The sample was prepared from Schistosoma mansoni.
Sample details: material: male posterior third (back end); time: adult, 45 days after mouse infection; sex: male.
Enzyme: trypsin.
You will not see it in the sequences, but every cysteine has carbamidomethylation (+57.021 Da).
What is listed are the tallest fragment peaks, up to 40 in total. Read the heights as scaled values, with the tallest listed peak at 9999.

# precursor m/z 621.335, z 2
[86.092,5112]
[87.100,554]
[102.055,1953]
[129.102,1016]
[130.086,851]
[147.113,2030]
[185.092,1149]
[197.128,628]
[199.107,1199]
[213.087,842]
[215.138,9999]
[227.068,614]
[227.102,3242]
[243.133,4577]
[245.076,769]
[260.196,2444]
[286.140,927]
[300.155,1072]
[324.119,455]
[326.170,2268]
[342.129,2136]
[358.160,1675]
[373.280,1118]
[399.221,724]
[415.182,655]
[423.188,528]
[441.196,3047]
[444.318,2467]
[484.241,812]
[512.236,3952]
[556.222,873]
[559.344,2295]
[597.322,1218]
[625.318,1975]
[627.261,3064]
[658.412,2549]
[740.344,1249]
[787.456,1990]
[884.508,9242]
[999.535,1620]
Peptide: LEDPEVDAILK, high, 99%
Modifications: none; Formula: C55H92N12O20; Monoisotopic mass: 1240.6551 Da; Cleavages seen: 9 of 10; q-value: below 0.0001
What each peak is: 147.11 = y(1); 260.20 = y(2); 373.28 = y(3); 444.32 = y(4); 559.34 = y(5); 658.41 = y(6); 787.46 = y(7); 884.51 = y(8); 999.54 = y(9); 243.13 = b(2); 358.16 = b(3); 129.10 = y(1)-H2O; 130.09 = y(1)-NH3; 215.14 = a(2); 185.09 = int DP-CO; 199.11 = int PE-CO; 213.09 = int DP; 227.07 = int ED-H2O; 227.10 = int PE; 245.08 = int ED; 286.14 = int VDA; 300.16 = int DAI; 324.12 = int EDP-H2O; 326.17 = int PEV; 342.13 = int EDP; 399.22 = int VDAI; 415.18 = int EVDA; 441.20 = int DPEV; 512.24 = int PEVDA; 625.32 = int PEVDAI; 102.06 = E immonium